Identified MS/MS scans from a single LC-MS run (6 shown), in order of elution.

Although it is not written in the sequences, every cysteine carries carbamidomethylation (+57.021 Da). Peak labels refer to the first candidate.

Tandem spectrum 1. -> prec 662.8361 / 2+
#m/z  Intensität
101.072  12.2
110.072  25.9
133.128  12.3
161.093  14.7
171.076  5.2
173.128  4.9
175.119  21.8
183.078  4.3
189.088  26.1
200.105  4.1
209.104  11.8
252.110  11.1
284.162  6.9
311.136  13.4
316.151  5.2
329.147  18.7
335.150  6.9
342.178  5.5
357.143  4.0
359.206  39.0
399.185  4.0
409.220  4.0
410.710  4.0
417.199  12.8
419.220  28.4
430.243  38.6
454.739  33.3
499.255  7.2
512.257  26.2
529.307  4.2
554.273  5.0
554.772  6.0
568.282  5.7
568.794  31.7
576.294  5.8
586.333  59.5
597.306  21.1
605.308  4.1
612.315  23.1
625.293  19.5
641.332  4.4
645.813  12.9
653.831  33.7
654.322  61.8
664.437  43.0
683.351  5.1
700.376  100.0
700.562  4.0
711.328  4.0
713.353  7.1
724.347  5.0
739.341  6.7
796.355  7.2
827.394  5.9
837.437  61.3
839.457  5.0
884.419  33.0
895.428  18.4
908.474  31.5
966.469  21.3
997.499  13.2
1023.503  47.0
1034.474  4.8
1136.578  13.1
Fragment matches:
y1	175.12
y3	359.21
y4	430.24
y5	529.31
y6	586.33
y7	700.38
y8	837.44
y8++	419.22
y9	908.47
y9++	454.74
y10	1023.50
y10++	512.26
y11	1136.58
y11++	568.79
y12++	612.32
b2	189.09
b4	417.20
b6	625.29
b7	739.34
b8	796.36
b9	895.43
b10	966.47
y3-NH3	342.18
y7-NH3	683.35
y8-NH3++	410.71
b2-H2O	171.08
b3-H2O	284.16
b4-H2O	399.19
a2	161.09
a6	597.31
parent-H2O++	653.83
parent-NH3++	654.32
int(AH)	209.10
int(HN)	252.11
int(SID)	316.15
Imm-H	110.07
Suggested sequence: TSIDAHNGVAPSR (prob. 0.99)
Mods: none; Elemental formula: C54H89N19O20; Precursor error: +3.4 ppm; Share of listed intensity explained: 77%; Protein: Serine/threonine-protein kinase VRK1 (VRK1, Q99986)

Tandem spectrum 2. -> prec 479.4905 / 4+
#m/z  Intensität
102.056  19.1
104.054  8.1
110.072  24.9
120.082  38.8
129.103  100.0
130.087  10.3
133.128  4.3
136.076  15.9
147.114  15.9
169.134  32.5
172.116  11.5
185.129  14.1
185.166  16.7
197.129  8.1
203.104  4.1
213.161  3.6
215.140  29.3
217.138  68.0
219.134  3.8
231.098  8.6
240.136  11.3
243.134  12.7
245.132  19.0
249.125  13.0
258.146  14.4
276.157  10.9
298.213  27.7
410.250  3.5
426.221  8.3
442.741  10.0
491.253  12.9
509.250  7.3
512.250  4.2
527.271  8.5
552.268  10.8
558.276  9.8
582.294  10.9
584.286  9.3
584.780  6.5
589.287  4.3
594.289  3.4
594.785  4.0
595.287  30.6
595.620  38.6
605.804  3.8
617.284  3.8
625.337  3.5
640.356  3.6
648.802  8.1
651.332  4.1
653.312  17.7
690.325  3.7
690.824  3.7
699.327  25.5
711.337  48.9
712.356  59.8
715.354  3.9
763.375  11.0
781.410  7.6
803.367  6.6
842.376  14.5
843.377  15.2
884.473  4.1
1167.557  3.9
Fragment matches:
y1	147.11
y2	276.16
y3++	203.10
y4	552.27
y5	653.31
y6	781.41
y8++	491.25
y10	1167.56
y10++	584.29
y11++	648.80
y12++	699.33
y13++	763.38
y13+++	509.25
y14+++	558.28
b2	243.13
y1-H2O	129.10
y1-NH3	130.09
y2-H2O	258.15
y12-H2O++	690.33
a2	215.14
Imm-E	102.06
Imm-F	120.08
y12-H2O++ isotope	690.82
Suggested sequence: IEFKTEADAEKTFEEK (prob. 0.99)
Mods: none; Elemental formula: C85H131N19O31; Precursor error: +3.7 ppm; Share of listed intensity explained: 39%; Protein: Nucleolin (NCL, P19338)

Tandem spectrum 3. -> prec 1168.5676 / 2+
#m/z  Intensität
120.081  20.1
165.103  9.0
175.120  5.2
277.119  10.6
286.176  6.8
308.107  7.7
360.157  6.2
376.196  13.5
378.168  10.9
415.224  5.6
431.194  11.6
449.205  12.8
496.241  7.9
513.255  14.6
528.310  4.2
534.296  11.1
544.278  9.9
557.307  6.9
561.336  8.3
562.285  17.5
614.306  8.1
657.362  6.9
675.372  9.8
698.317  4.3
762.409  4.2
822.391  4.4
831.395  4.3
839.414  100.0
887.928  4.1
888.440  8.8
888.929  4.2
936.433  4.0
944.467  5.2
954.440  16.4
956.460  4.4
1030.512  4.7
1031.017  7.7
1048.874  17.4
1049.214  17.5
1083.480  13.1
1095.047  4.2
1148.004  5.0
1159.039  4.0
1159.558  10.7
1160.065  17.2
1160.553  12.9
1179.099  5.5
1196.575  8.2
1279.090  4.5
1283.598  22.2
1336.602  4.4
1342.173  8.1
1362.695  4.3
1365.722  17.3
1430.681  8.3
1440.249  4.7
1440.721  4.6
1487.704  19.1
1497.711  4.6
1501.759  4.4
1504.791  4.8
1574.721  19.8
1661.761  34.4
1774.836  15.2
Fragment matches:
y1	175.12
y3	376.20
y4	513.26
y5	614.31
y7	839.41
y8	954.44
y9	1083.48
y10	1196.58
y11	1283.60
y12	1430.68
y13	1487.70
y14	1574.72
y15	1661.76
y15++	831.40
y16	1774.84
y16++	887.93
y17++	944.47
y19++	1030.51
y20++	1095.05
b2	277.12
b3	378.17
b4	449.21
b5	562.29
b6	675.37
b7	762.41
b14	1497.71
y7-NH3	822.39
y8-H2O	936.43
b3-H2O	360.16
b4-H2O	431.19
b5-H2O	544.28
b6-H2O	657.36
b9-H2O	888.44
a5	534.30
parent-H2O++	1159.56
parent-NH3++	1160.07
int(TAL)	286.18
int(ETAL)	415.22
Imm-F	120.08
y19++ isotope	1031.02
Suggested sequence: FETALLSSGFSLEDPQTHSNR (prob. 0.99)
Mods: none; Elemental formula: C101H154N28O36; Precursor error: +5.4 ppm; Share of listed intensity explained: 75%; Protein: Heat shock protein HSP 90-beta (HSP90AB1, P08238)

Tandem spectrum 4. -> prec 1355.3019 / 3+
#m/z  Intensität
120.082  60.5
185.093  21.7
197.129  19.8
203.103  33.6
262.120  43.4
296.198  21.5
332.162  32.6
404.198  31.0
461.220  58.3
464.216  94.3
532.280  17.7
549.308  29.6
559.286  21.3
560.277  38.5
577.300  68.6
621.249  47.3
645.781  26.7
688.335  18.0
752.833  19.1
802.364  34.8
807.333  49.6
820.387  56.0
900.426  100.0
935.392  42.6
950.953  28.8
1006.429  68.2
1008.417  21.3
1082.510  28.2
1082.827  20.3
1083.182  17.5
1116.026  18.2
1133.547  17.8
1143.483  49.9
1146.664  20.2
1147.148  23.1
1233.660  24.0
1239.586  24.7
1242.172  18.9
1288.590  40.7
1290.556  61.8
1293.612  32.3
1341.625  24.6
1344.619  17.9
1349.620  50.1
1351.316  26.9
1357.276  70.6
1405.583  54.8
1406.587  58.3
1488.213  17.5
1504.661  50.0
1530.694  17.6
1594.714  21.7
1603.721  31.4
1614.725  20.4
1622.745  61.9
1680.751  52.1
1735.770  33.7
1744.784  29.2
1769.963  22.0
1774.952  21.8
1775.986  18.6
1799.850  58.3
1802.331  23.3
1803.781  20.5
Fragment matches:
y3	404.20
y4	461.22
y5	621.25
y6	807.33
y7	935.39
y8	1006.43
y9	1143.48
y10	1290.56
y10++	645.78
y11	1405.58
y12	1504.66
y12++	752.83
y13	1603.72
y13++	802.36
y15	1799.85
y15++	900.43
y16++	950.95
y25++	1488.21
y28++	1622.75
b2	203.10
b4	464.22
b5	577.30
b7	820.39
b19++	1082.51
b31++	1802.33
y23-H2O++	1341.63
y30-NH3++	1735.77
b2-H2O	185.09
b3-H2O	332.16
b5-H2O	559.29
b5-NH3	560.28
b6-NH3	688.34
a5	549.31
parent-NH3+++	1349.62
int(PV)	197.13
int(FN)	262.12
int(PVV)	296.20
Imm-F	120.08
y11 isotope	1406.59
Suggested sequence: TTFNIQDGPDFQDRVVNSETPVVVDFHAQWCGPCK (prob. 0.99)
Mods: only the fixed ones; Elemental formula: C178H263N49O57S2; Precursor error: +5.2 ppm; Share of listed intensity explained: 72%; Protein: Thioredoxin, mitochondrial (TXN2, Q99757)

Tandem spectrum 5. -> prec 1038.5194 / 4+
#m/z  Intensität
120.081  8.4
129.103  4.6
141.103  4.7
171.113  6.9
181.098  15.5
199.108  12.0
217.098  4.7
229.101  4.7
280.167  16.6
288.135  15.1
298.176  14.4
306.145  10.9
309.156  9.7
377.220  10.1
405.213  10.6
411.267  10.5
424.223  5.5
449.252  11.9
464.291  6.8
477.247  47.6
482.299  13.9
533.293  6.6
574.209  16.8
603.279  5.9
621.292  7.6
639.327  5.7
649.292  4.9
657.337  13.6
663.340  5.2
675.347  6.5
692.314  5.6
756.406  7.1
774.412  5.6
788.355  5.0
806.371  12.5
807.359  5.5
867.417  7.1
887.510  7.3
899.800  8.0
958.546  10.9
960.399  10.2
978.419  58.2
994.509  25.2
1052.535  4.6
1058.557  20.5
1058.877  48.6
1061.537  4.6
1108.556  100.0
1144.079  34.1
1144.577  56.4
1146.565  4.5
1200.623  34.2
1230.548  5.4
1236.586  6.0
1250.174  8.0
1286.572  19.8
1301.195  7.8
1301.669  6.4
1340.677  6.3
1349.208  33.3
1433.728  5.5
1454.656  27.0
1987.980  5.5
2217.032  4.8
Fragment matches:
y4	533.29
y9	1236.59
y10++	675.35
y16	1987.98
y16++	994.51
y16+++	663.34
y18++	1108.56
y19++	1144.08
y20++	1200.62
y23++	1349.21
y23+++	899.80
y29+++	1058.56
b3	306.15
b4	405.21
b6	621.29
b8	806.37
b10	978.42
b14	1286.57
b16	1454.66
y1-H2O	129.10
y23-NH3++	1340.68
b2-H2O	217.10
b3-H2O	288.14
b6-H2O	603.28
b8-H2O	788.36
b10-H2O	960.40
a4	377.22
int(AV)	171.11
int(PT-H2O)	181.10
int(PT)	199.11
int(PM)	229.10
int(PTV-H2O)	280.17
int(PTV)	298.18
int(PPGG)	309.16
int(PPGGPA)	477.25
int(PTVLA)	482.30
Imm-F	120.08
y19++ isotope	1144.58
Suggested sequence: FSAVSEGQGDPPGGPAPTVLAPMPLAEVELKWEMEKEEK (prob. 0.90)
Mods: none; Elemental formula: C185H288N44O60S2; Precursor error: +5.0 ppm; Share of listed intensity explained: 75%

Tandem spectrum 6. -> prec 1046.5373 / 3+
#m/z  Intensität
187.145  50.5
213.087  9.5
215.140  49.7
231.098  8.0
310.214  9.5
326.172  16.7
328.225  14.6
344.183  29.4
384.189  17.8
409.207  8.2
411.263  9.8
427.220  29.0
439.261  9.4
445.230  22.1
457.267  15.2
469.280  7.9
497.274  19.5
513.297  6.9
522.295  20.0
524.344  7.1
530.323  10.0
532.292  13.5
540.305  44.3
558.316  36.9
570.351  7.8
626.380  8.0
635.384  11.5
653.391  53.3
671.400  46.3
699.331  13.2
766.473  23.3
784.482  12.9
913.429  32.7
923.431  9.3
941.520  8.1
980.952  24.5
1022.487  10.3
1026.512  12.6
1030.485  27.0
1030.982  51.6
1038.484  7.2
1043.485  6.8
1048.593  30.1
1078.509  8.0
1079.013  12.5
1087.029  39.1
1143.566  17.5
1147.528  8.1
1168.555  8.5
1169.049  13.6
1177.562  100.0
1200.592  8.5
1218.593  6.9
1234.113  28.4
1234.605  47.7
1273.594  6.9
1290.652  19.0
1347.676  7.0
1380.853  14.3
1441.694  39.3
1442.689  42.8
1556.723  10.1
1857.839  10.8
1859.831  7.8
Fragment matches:
y10	1273.59
y12	1441.69
y13	1556.72
y16	1857.84
y19++	1078.51
y21++	1177.56
y22++	1234.11
y23++	1290.65
b2	215.14
b3	344.18
b4	445.23
b5	558.32
b6	671.40
b7	784.48
y21-H2O++	1168.56
y21-NH3++	1169.05
b3-H2O	326.17
b4-H2O	427.22
b5-H2O	540.31
b6-H2O	653.39
b7-H2O	766.47
a2	187.15
a5	530.32
int(DP)	213.09
int(ET)	231.10
int(TLL-H2O)	310.21
int(TLL)	328.23
int(PTAN)	384.19
int(LETL)	457.27
int(PTANI)	497.27
y19++ isotope	1079.01
y22++ isotope	1234.61
y12 isotope	1442.69
Suggested sequence: TLETLLLPTANISDVDPAHAQHYQDVLY (prob. 0.90)
Mods: none; Elemental formula: C141H217N35O46; Precursor error: +5.9 ppm; Share of listed intensity explained: 66%; Protein: Ras GTPase-activating-like protein IQGAP2 (IQGAP2, Q13576)

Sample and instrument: The sample was sourced from Homo sapiens. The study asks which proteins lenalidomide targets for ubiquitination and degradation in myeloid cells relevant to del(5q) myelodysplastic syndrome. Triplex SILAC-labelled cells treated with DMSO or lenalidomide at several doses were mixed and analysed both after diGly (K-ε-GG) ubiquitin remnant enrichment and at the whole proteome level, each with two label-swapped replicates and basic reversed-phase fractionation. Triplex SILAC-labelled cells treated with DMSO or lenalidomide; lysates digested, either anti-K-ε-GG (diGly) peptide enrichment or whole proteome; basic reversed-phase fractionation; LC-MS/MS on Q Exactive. Recorded for this sample: extract: whole proteome; method: triplex SILAC (light/medium/heavy), basic reversed-phase fractionation, Q Exactive; silac mix: light DMSO, medium lenalidomide 1 uM, heavy lenalidomide 10 uM; fraction: 13. The method of fragmentation was HCD.